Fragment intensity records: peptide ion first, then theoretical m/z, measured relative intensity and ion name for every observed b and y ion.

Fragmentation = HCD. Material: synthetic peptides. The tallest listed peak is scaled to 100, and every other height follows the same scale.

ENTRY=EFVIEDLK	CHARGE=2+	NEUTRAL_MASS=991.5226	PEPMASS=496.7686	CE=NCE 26
Product m/z;Abundance;ion
147.113;6.1;y(1)
260.197;25.1;y(2)
277.118;16.8;b(2)
309.179;6.5;y(5)^2+
358.713;12.1;y(6)^2+
375.224;15.8;y(3)
376.187;3.9;b(3)
432.247;1.3;y(7)^2+
489.271;0.3;b(4)
504.266;66.4;y(4)
617.350;100.0;y(5)
716.419;56.2;y(6)
733.340;0.3;b(6)
863.487;2.8;y(7)

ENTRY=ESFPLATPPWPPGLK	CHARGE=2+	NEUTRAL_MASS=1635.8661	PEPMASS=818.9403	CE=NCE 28
Product m/z;Abundance;ion
147.113;10.0;y(1)
217.082;4.7;b(2)
260.197;5.0;y(2)
364.150;4.3;b(3)
446.258;3.7;y(8)^2+
461.203;5.4;b(4)
511.324;35.9;y(5)
574.287;5.1;b(5)
637.369;52.4;y(12)^2+
645.324;5.9;b(6)
710.903;19.5;y(13)^2+
746.372;5.6;b(7)
794.456;5.3;y(7)
891.509;100.0;y(8)
992.556;37.0;y(9)
1063.594;21.5;y(10)
1176.678;8.4;y(11)
1273.730;25.3;y(12)

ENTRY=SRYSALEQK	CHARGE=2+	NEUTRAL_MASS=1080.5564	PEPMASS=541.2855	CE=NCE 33
Product m/z;Abundance;ion
147.113;27.1;y(1)
244.140;3.5;b(2)
275.171;12.5;y(2)
339.682;3.6;b(6)^2+
404.203;6.9;b(7)^2+
404.214;6.9;y(3)
565.273;25.7;b(5)
675.367;3.5;y(6)
678.357;46.0;b(6)
807.400;100.0;b(7)
838.430;4.5;y(7)
935.458;24.3;b(8)

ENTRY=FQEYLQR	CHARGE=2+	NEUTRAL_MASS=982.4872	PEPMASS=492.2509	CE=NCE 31
Product m/z;Abundance;ion
175.119;10.5;y(1)
276.134;23.1;b(2)
290.166;1.7;y(4)^2+
303.178;10.3;y(2)
405.177;5.3;b(3)
416.262;13.5;y(3)
418.717;1.0;y(6)^2+
579.325;30.9;y(4)
708.367;100.0;y(5)
836.426;14.2;y(6)

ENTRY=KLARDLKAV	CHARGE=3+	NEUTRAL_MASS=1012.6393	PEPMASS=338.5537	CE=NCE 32
Product m/z;Abundance;ion
118.086;43.6;y(1)
189.123;36.6;y(2)
242.186;7.7;b(2)
292.679;3.2;b(5)^2+
313.223;2.4;b(3)
317.218;7.7;y(3)
349.221;14.2;b(6)^2+
386.737;15.3;y(7)^2+
413.269;1.6;b(7)^2+
430.302;2.8;y(4)
443.279;27.2;y(8)^2+
448.787;2.7;b(8)^2+
545.329;1.0;y(5)
584.352;61.7;b(5)
697.436;100.0;b(6)
701.430;2.6;y(6)
772.468;4.5;y(7)

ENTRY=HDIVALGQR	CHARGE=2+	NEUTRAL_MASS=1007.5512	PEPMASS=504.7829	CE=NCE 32
Product m/z;Abundance;ion
175.119;9.6;y(1)
253.093;100.0;b(2)
303.178;1.2;y(2)
322.198;0.3;y(6)^2+
360.199;10.1;y(3)
366.177;26.5;b(3)
465.246;10.8;b(4)
473.283;11.6;y(4)
536.283;8.4;b(5)
544.320;38.0;y(5)
643.389;57.7;y(6)
649.367;4.0;b(6)
706.388;1.3;b(7)
756.473;81.8;y(7)
834.447;0.9;b(8)
871.500;92.7;y(8)

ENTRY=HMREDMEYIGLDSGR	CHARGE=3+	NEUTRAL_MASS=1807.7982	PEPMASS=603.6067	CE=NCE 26
Product m/z;Abundance;ion
175.119;1.7;y(1)
269.107;0.6;b(2)
274.145;0.7;y(5)^2+
319.172;10.3;y(3)
335.142;7.5;b(5)^2+
359.198;3.9;y(7)^2+
400.663;3.3;b(6)^2+
434.199;9.4;y(4)
440.730;0.7;y(8)^2+
465.184;26.0;b(7)^2+
546.716;48.7;b(8)^2+
547.283;4.3;y(5)
604.305;100.0;y(6)
631.768;10.5;b(10)^2+
669.277;0.9;b(5)
688.310;2.6;b(11)^2+
717.389;15.7;y(7)
745.824;4.2;b(12)^2+
770.857;1.7;y(13)^2+
800.318;0.9;b(6)
836.377;5.4;y(14)^2+
880.452;6.8;y(8)
929.360;13.8;b(7)
1092.424;16.4;b(8)
1140.535;0.7;y(10)
1205.508;0.9;b(9)
1262.529;0.6;b(10)

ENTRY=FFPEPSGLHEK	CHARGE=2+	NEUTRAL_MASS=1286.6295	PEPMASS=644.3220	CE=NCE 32
Product m/z;Abundance;ion
147.113;2.9;y(1)
276.155;2.8;y(2)
295.144;9.7;b(2)
384.206;19.8;y(7)^2+
392.197;0.5;b(3)
413.214;8.7;y(3)
448.727;0.6;y(8)^2+
497.254;32.8;y(9)^2+
526.298;0.9;y(4)
570.788;4.8;y(10)^2+
583.320;3.4;y(5)
670.352;4.5;y(6)
767.405;100.0;y(7)
896.447;6.5;y(8)
993.500;47.3;y(9)
1140.568;0.4;y(10)